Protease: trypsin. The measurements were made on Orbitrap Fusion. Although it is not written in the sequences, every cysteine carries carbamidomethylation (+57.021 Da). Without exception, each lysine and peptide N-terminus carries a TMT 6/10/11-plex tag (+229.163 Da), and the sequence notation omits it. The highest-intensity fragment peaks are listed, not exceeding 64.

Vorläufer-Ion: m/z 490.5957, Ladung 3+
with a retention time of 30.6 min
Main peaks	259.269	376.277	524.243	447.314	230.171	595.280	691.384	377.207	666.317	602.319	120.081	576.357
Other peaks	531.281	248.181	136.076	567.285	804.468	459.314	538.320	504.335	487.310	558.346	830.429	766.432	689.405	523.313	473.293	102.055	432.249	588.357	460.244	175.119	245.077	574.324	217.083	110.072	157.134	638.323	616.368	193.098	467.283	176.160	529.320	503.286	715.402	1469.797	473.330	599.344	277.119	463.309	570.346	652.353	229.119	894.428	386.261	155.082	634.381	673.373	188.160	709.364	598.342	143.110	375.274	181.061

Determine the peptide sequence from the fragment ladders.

The 3+ precursor ion, m/z 490.5957, has neutral mass 1468.765 Da.

y series, C-terminal end first, starting from the mass of water plus a proton (19.018):
y1 376.277: +357.259 = K(+229.16)
y2 447.314: +71.037 = A
y3 576.357: +129.043 = E
y4 691.384: +115.027 = D
y5 804.468: +113.084 = L/I
From the final y ion to the full peptide (MH+): 665.30 = a gap, left open

b series, N-terminal residue first, counted from a proton (1.007):
b1 377.207: +376.200 = M(+15.99) with the terminal +229.16
b2 524.243: +147.036 = M(+15.99)
b3 595.280: +71.037 = A
b4 666.317: +71.037 = A
b6 894.428: +228.111 = possibly D + L/I, or E + V, or M + P (order not shown)
Last b ion to whole peptide (MH+, less water): 557.33 = a gap, left open

The peptide comes out as M(ox)M(ox)AAIDEAK, calculated mass 1468.767 Da. These steps cannot tell L from I.

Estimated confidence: 0.99
Peak identities: {"immonium E": 102.055, "int(DE-CO)": 217.083, "int(ID)": 229.119, "intact tag": 230.171, "int(DE)": 245.077, "y1": 376.277, "b1": 377.207, "y2": 447.314, "b2-CH4SO": 460.244, "b2": 524.243, "b3-CH4SO": 531.281, "y3-H2O": 558.346, "a3": 567.285, "y3": 576.357, "b3": 595.280, "b4-CH4SO": 602.319, "a4": 638.323, "b4": 666.317, "y4-H2O": 673.373, "y4": 691.384, "b5-CH4SO": 715.402, "y5": 804.468, "b6-CH4SO": 830.429, "b6": 894.428}